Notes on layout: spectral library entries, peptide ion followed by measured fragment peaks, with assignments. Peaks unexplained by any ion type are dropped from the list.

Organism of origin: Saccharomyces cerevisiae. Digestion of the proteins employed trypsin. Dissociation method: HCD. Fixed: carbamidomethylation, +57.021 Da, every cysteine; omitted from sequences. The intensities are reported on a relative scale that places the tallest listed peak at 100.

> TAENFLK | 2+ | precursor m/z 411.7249
721.394/24 "y6";
650.356/31 "y5";
633.335/2 "y5-NH3";
632.346/10 "y5-H2O";
521.313/14 "y4";
504.287/3 "y4-NH3";
462.203/8 "int(AENF)";
407.269/11 "y3";
391.165/21 "int(ENF)";
375.206/4 "int(NFL)";
373.154/10 "int(ENF-H2O)";
315.133/12 "int(AEN)";
262.121/7 "int(NF)";
261.162/2 "y4^2";
260.199/18 "y2";
244.095/21 "int(EN)";
242.189/3 "y2-H2O";
234.126/7 "int(NF-CO)";
226.084/6 "int(EN-H2O)";
201.089/6 "int(AE)";
173.094/29 "b2";
155.083/4 "b2-H2O";
147.114/21 "y1";
145.098/100 "a2";
130.087/12 "y1-NH3";
129.103/16 "y1-H2O";
120.082/20 "F immonium";
102.056/5 "E immonium";
87.056/3 "N immonium";
86.097/28 "L/I immonium";
84.081/14 "K-NH3 immonium";
84.045/21 "E-H2O immonium";
74.061/60 "a1"
Match confidence: high